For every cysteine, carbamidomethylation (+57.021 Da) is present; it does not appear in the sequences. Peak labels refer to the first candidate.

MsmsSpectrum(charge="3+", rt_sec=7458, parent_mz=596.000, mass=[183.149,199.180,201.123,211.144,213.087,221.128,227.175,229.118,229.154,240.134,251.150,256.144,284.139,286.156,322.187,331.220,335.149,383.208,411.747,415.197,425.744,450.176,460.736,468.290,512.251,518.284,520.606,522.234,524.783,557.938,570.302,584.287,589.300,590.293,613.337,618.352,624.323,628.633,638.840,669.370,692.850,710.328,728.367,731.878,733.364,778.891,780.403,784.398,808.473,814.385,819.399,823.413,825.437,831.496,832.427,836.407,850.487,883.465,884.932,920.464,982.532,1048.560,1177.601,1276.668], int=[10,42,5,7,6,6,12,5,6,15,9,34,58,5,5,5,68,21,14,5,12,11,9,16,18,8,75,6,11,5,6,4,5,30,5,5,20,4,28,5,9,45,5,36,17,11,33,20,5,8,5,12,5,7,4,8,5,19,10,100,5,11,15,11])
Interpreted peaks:
y2 +CR 335.149
y3 +D 450.176
y5 +IF 710.328
y6 +I 823.413
y7 +P 920.464
y7 2+ 460.736
y8 +K 1048.560
y8 2+ 524.783
y9 +Q(deam) 1177.601
y9 2+ 589.300
y10 +V 1276.668
y10 2+ 638.840
y11 2+ +W 731.878
y12 2+ +P 780.403
y12 3+ 520.606
b2 +LI 227.175
a2 199.180
int. IP-CO 183.149
int. VQ(deam)-CO 201.123
int. IP 211.144
int. VQ(deam) 229.118
int. PW-CO 256.144
int. PW 284.139
int. WV 286.156
int. PWV 383.208
int. WVQ(deam) 415.197
int. PWVQ(deam) 512.251
Best hit: LIPWVQ(deam)KPIIFDCR (prob. 99%)
Molecular formula: C85H132N20O20S
Calculated monoisotopic mass: 1784.9647 Da
Intensity explained: 67%
Bond coverage: 10 of 13
Taxon: Homo sapiens
Neutral mass: 1784.978 Da
Residues the ladder does not order: I10-F11, C13-R14

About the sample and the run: The sample under study is from Homo sapiens. Experimental condition: run type: fraction series; material: cell lysate tryptic digest; method: 2D SCX-RP UHPLC-MS/MS, long gradients; fraction: SCX 100 mM salt step. Fragmentation | HCD.